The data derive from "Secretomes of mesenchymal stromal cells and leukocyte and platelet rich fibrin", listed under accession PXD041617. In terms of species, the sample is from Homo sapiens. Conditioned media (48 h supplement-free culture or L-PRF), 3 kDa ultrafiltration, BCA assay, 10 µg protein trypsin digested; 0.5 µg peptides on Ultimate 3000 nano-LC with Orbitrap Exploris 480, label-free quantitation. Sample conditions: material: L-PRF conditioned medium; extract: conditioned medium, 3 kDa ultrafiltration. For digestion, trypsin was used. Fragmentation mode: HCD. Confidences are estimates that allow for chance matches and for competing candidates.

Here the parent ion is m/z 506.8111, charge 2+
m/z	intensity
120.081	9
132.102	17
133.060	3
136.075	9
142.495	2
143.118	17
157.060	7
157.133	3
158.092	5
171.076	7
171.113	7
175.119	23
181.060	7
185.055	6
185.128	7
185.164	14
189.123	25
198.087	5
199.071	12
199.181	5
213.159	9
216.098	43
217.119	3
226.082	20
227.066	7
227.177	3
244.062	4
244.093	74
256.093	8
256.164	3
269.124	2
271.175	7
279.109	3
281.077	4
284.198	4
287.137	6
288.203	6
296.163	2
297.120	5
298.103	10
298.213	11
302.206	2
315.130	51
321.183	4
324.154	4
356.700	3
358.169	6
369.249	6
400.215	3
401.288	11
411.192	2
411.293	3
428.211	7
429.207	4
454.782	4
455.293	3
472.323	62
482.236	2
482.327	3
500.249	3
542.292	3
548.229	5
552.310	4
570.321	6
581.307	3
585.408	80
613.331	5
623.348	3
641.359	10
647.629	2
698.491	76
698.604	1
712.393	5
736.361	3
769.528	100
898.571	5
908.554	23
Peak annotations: 769.528 is y7, 585.408 is y5, 698.491 is y6, 244.093 is b2, 472.323 is y4, 315.130 is b3, 216.098 is a2, 175.119 is y1, 226.082 is b2-H2O, 401.288 is y3, 298.213 is int(ALI), 298.103 is b3-NH3, 227.066 is b2-NH3, 428.211 is b4, 185.128 is int(AL), 271.175 is y2-NH3, 288.203 is y2, 369.249 is int(ALIA), 287.137 is a3, 297.120 is b3-H2O, 199.181 is int(LI-CO), 898.571 is y8, 158.092 is y1-NH3, 411.293 is int(LIAL), 455.293 is y4-NH3, 157.133 is int(AL-CO), 227.177 is int(LI)
Matches:
1. NEALIALLR 99%
PTMs: none | Chemical formula: C45H81N13O13 | Calculated mass: 1011.6077 Da | Precursor mass error: -0.0 ppm | Bonds covered: 8 of 8 | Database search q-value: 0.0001 | Species: Homo sapiens | Precursor neutral mass: 1011.608 Da
Probably mixed in: LVAASQAALGL, charge 2, m/z 507.30; its peaks: 132.102 is y1, 189.123 is y2, 213.159 is b2, 284.198 is b3, 302.206 is y3, 570.321 is b6, 641.359 is b7, 712.393 is b8